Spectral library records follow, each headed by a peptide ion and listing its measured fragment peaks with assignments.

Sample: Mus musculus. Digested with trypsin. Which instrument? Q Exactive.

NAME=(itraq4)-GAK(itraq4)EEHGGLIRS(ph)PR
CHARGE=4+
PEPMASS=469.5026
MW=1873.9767
# m/e;RA;assignment
101.088;4;
102.055;3;imm E
110.072;48;imm H
112.087;27;imm R-NH3
120.081;2;
130.098;4;
140.082;4;
145.108;8;cleaved tag
145.114;3;
157.109;3;y_1-H2O
158.093;8;y_1-NH3
163.119;3;
167.082;2;
175.119;58;y_1
181.109;3;
185.103;3;
198.135;14;
212.139;2;
239.162;3;
252.109;3;internal-HGG
254.161;2;y_2-H2O
255.145;12;y_2-NH3
259.188;2;
272.172;100;y_2
273.188;2;b_3 2+
289.164;3;
291.215;3;
303.162;3;
304.843;8;
305.693;2;y_5-H3PO4 2+
314.175;12;b_6 3+
323.710;11;
333.182;11;b_7 3+
337.707;16;b_4 2+
341.193;11;y_3-H3PO4
352.188;12;b_8 3+
359.204;3;
380.552;7;
384.710;3;
388.232;9;
388.268;7;
401.224;3;
401.262;3;
402.229;38;b_5 2+
407.222;3;
415.588;2;
422.541;2;
436.908;3;
440.752;3;
442.912;3;
444.756;4;
445.008;25;p-H3PO4 4+
445.259;30;p-H3PO4 4+ isotope
449.510;31;
449.761;27;
456.762;16;
479.273;3;
479.613;8;b_11 3+
480.272;3;
487.784;7;y_9-H3PO4 2+
494.745;2;
497.292;4;y_4-H3PO4
498.275;3;
499.266;3;b_7 2+
499.297;4;
500.538;2;
502.620;13;
508.290;2;
508.624;7;
518.777;3;b_8-H2O 2+
526.276;8;
527.782;41;b_8 2+
530.307;6;
537.300;2;
539.301;2;
539.634;4;
544.298;2;
544.974;23;
546.979;3;
547.310;4;
550.978;20;
552.307;2;y_10-H3PO4 2+
561.310;2;
566.343;3;
570.324;17;
582.810;3;
584.322;10;b_9 2+
593.349;4;
611.360;3;
626.867;4;
658.373;2;
659.346;3;
674.405;7;b_4
681.373;2;
681.874;3;
744.908;3;
753.912;2;
803.451;3;b_5
820.479;8;
995.537;3;
$$$$
Match probability: 0.99

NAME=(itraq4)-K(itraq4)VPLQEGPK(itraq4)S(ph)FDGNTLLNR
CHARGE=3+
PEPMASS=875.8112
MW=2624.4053
# m/e;RA;assignment
101.071;16;imm Q
102.055;13;imm E
110.071;22;
112.087;11;imm R-NH3
120.081;6;imm F
129.052;11;
145.109;42;cleaved tag
145.114;9;
158.093;11;y_1-NH3
169.097;5;
175.119;62;y_1
183.149;9;internal-PL-CO
211.144;5;internal-PL
226.118;10;
228.182;18;
235.119;5;
239.162;19;
244.093;5;
255.109;10;
272.135;15;y_2-NH3
289.162;15;y_2
291.215;27;
301.198;11;
339.203;13;internal-PLQ
348.237;10;
349.761;6;
362.252;4;
363.759;9;b_4 2+
368.193;9;
372.272;11;
378.247;10;
385.220;5;y_3-NH3
386.228;10;
402.247;17;y_3
413.226;5;
413.791;10;
417.305;52;b_1
427.790;12;b_5 2+
459.269;5;
468.245;9;internal-PLQE
487.263;5;
488.380;43;a_2
491.333;5;
516.374;80;b_2
520.820;9;b_7 2+
570.301;15;
616.377;10;y_5
638.025;5;
665.704;9;
674.394;13;
691.448;9;
696.376;5;
698.516;5;a_4
726.510;21;b_4
738.385;9;
739.453;5;
739.950;11;b_10-H3PO4 2+
744.409;32;y_12-H3PO4 2+
758.401;6;
763.913;8;
769.431;4;y_7-H2O
770.420;11;y_7-NH3
771.448;36;
772.919;72;y_13-H3PO4 2+
781.920;9;
786.906;5;
787.442;100;y_7
795.408;12;
828.431;14;
830.429;5;
837.142;12;
837.437;11;y_14-H3PO4 2+
842.818;26;
843.150;88;p-H3PO4 3+
849.149;12;
851.451;4;
854.568;14;b_5
871.000;12;b_12-H3PO4 2+
892.956;15;
901.967;11;
902.471;17;y_8
956.536;4;b_14-H3PO4 2+
957.034;6;b_14-H3PO4 2+ isotope
983.606;14;b_6
998.031;18;
1006.538;61;y_17-H3PO4 2+
1015.533;5;
1040.630;12;b_7
1047.550;5;
1049.533;15;y_9
1056.073;5;y_18-H3PO4 2+
1056.566;11;y_18-H3PO4 2+ isotope
1118.561;31;y_10-H3PO4
1192.171;22;
1192.672;40;
1225.634;12;
1400.731;5;
1488.818;5;
1544.818;16;y_13-H3PO4
1867.954;6;
$$$$
Match probability: 0.99

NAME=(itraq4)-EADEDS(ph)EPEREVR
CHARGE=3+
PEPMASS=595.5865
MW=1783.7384
# m/e;RA;assignment
102.055;35;imm E
110.072;23;
112.087;30;imm R-NH3
113.071;9;
130.050;8;
139.050;7;
139.087;6;
145.109;32;cleaved tag
145.114;10;
153.004;14;
167.056;24;
175.119;100;y_1
226.002;8;
226.695;10;
239.095;31;
241.092;9;
246.159;8;a_1
273.696;55;
274.153;11;b_1
274.187;79;y_2
280.169;12;y_4 2+
285.010;30;
286.009;11;
286.103;8;
287.007;31;
291.215;14;
298.105;8;
299.062;36;
301.059;14;
303.021;10;
305.018;10;
355.070;28;
357.067;28;
366.179;9;
374.216;66;
384.705;24;y_6-NH3 2+
393.217;73;y_6 2+
394.197;7;
403.229;8;y_3
420.993;9;
443.238;12;
460.218;58;b_3
465.761;8;
492.248;24;y_8-H3PO4 2+
498.266;10;
500.751;8;
523.275;23;
546.256;8;
549.764;28;y_9-H3PO4 2+
556.924;8;
562.668;14;
562.928;41;p-H3PO4 3+
563.260;55;p-H3PO4 3+ isotope
571.797;10;
572.300;38;
589.261;10;b_4
614.283;34;y_10-H3PO4 2+
693.300;13;
707.302;13;b_11-H3PO4 2+
762.832;13;
768.401;32;y_6-NH3
771.840;9;
772.337;26;
902.354;10;b_7-H3PO4
$$$$
Match probability: 0.99

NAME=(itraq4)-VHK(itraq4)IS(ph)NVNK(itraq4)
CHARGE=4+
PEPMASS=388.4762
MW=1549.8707
# m/e;RA;assignment
101.060;20;
105.070;22;
110.072;16;imm H
111.044;26;
113.035;3;
129.055;78;
139.050;4;
143.103;3;
143.109;2;
145.109;51;cleaved tag
145.114;25;
147.065;95;
152.071;4;
167.045;3;
167.056;9;
173.613;8;
175.119;3;
177.124;36;
184.072;3;
186.124;3;
191.123;29;b_2 2+
209.153;3;
216.181;4;a_1
216.186;3;
223.063;11;
225.043;9;
228.183;28;
235.147;3;
238.119;4;
244.176;8;b_1
246.194;3;
246.846;25;
256.179;2;b_4 3+
267.663;10;
268.979;3;
269.853;8;
278.851;3;
279.185;46;
281.051;2;
285.010;10;
285.188;3;
290.212;3;
291.215;79;y_1
293.532;17;
299.062;12;
301.200;31;
302.192;11;
303.020;8;
305.225;3;
307.867;4;
312.721;3;
313.222;20;
316.862;3;
317.198;18;
326.218;10;
327.220;95;b_3 2+
335.215;63;
355.070;40;
369.766;16;
370.222;5;
370.884;3;
371.205;9;
373.081;8;
383.762;26;b_4 2+
392.277;31;
405.258;100;y_2
410.264;4;
415.242;10;
416.225;11;
418.274;44;b_5-H3PO4 2+
426.785;4;
439.796;8;
442.760;3;
452.783;9;
461.300;16;
474.295;8;
474.794;15;
475.295;98;b_6-H3PO4 2+
504.326;4;y_3
505.337;5;
509.332;3;
510.832;4;
537.328;5;
538.332;7;
539.328;5;
569.354;10;
592.370;4;
678.420;3;
706.414;19;
783.541;8;
805.477;4;
$$$$
Match probability: 0.99

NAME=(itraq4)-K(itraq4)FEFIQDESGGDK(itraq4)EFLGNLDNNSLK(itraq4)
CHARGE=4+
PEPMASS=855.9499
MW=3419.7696
# m/e;RA;assignment
101.071;20;imm Q
102.055;3;imm E
110.071;16;
120.081;48;imm F
127.050;3;
129.052;9;
129.102;3;
130.050;3;
133.061;4;
136.076;4;
145.109;26;cleaved tag
145.114;7;
172.072;4;internal-GN
173.129;3;
175.119;12;
175.574;3;
184.072;3;
200.139;3;
209.157;5;b_1 2+
212.067;3;
217.082;4;internal-ES
226.082;3;
228.183;12;
233.165;5;internal-FI-CO
239.162;15;
244.092;9;internal-QD
245.076;5;internal-DE
261.160;3;internal-FI
268.694;4;
291.215;100;y_1
311.135;3;
333.214;12;
347.213;62;b_3 2+
388.267;3;
402.246;4;internal-K(itraq4)E
404.299;40;y_2
406.749;47;
414.196;3;
417.305;5;b_1
419.739;3;
420.248;11;
420.747;98;b_4 2+
444.224;5;
463.291;22;
473.322;5;y_3-H2O
477.288;27;b_5 2+
485.801;11;
487.264;3;
491.331;36;y_3
527.322;4;
541.317;29;b_6 2+
558.315;4;
564.376;4;b_2
571.320;3;
588.347;3;y_4-NH3
590.313;3;b_7-NH3 2+
590.818;4;b_7-NH3 2+ isotope
598.831;42;b_7 2+
605.372;20;y_4
631.312;4;
663.353;15;b_8 2+
667.356;3;
675.346;3;
676.344;3;
684.376;3;
690.357;3;
692.427;3;
693.418;39;b_3
702.392;9;y_5-NH3
718.349;11;
719.420;24;y_5
778.388;4;
803.405;5;
812.493;16;a_4
817.416;11;y_6-NH3
834.445;30;y_6
839.484;5;
840.487;46;b_4
887.438;11;
890.495;11;y_13 2+
891.474;4;
925.572;5;a_5
947.528;5;y_7
953.568;25;b_5
957.507;4;b_13 2+
1005.025;4;y_16 2+
1022.019;12;b_14 2+
1031.839;4;
1060.853;4;
1081.620;3;b_6
1082.062;10;
1096.055;5;
1101.573;4;y_9-NH3
1118.585;14;y_9
1153.098;3;
1170.578;4;y_19 2+
1196.651;12;b_7
1238.138;4;
1642.799;4;
2838.721;4;
$$$$
Match probability: 0.99